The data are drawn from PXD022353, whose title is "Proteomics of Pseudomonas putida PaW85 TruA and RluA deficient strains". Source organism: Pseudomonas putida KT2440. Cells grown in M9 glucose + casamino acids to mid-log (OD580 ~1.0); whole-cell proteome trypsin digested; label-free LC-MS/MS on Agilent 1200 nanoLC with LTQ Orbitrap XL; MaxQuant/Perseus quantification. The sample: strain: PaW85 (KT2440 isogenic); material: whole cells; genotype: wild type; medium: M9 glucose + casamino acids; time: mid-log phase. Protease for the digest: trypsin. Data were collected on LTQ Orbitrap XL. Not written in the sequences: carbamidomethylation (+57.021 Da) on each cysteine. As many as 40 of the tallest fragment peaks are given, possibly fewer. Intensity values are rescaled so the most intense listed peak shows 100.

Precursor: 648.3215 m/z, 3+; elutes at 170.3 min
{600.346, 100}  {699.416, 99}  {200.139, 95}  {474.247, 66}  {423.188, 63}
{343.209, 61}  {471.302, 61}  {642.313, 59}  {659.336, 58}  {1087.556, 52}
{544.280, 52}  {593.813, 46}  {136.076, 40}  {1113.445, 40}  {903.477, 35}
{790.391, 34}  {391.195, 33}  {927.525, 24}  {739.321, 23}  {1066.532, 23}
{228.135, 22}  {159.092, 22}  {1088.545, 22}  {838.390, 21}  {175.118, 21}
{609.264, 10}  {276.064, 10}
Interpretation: QPVDWMVCDIVEKPAR
Posterior probability: 99%
PTMs: only the fixed ones; Calculated monoisotopic mass: 1941.9441 Da; Precursor error: -0.7 ppm; Cleavages seen: 9 of 15; Protein match: Ribosomal RNA large subunit methyltransferase M (rlmM, Q88L23); Species: Pseudomonas putida; Observed mass: 1941.943 Da
Interpreted peaks: 175.118 y1, 343.209 y3, 471.302 y4, 600.346 y5, 699.416 y6, 927.525 y8, 1087.556 y9, 544.280 y9^2, 593.813 y10^2, 659.336 y11^2, 423.188 b4-NH3, 609.264 b5-NH3, 739.321 b6-H2O, 838.390 b7-H2O, 1113.445 b9-H2O, 642.313 prec-H2O^3, 276.064 internal CD, 159.092 imm. W